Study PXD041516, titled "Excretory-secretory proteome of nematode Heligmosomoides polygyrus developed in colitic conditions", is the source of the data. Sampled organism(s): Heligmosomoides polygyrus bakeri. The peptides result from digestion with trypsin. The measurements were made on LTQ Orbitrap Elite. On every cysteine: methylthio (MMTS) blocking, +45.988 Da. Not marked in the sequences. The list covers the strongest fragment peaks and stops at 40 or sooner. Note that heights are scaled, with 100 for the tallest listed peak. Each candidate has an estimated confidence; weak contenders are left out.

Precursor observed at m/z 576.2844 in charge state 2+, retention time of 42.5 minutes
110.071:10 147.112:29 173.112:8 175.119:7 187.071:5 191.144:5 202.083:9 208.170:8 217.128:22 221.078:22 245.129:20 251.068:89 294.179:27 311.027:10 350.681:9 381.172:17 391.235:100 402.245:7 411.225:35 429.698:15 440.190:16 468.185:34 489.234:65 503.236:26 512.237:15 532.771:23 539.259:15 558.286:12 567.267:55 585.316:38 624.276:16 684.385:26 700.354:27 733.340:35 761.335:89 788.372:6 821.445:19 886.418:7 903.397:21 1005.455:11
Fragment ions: y1 (147.112), y2 (294.179), y3 (391.235), y5 (585.316), y6 (684.385), y7 (821.445), y7 2+ (411.225), y10 2+ (532.771), b3 (202.083), b5 (468.185), b7 (624.276), b8 (761.335), b8 2+ (381.172), b9 2+ (429.698), b10 (1005.455), b10 2+ (503.236), a5 (440.190), a8 (733.340), internal-GE (187.071), internal-PF (245.129), imm. H (110.071)
Putative peptide: SGGEHVGHPFK
Conf.: 99%
Modifications: none; Molecular formula: C51H74N16O15; Matched intensity: 59%; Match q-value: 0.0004; Species: Heligmosomoides polygyrus; Observed mass: 1150.554 Da; Peptide ends: one end was not made by the enzyme; Order not shown by the fragments: none